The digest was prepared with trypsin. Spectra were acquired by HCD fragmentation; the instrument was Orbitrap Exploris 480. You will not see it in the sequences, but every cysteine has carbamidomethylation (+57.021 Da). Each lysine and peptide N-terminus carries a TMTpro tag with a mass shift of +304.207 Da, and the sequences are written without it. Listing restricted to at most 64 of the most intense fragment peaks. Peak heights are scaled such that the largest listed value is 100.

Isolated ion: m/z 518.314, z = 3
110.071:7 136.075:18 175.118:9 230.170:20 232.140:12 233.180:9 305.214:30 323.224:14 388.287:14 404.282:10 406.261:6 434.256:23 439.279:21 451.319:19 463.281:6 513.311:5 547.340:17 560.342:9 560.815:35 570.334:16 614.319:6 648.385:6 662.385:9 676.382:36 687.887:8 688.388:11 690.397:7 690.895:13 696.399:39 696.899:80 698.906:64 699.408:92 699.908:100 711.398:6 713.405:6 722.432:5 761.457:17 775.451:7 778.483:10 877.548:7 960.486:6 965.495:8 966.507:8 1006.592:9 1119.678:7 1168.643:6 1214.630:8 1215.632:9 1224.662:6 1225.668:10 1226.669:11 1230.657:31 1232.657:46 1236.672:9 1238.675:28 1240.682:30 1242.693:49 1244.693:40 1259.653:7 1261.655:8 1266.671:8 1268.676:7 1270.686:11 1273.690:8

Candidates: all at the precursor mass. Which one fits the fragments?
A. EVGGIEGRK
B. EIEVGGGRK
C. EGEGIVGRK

Candidate B. Matched b and y ions stand at 4 for A, 11 for B and 4 for C.

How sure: 99%
Assigned peaks: 451.32 (y1+); 778.48 (y5+); 877.55 (y6+); 439.28 (y6++); 1006.59 (y7+); 1119.68 (y8+); 560.34 (y8++); 434.26 (b1+); 547.34 (b2+); 676.38 (b3+); 775.45 (b4+); 761.46 (y5-NH3+); 406.26 (a1+); 648.39 (a3+); 305.21 (intact tag)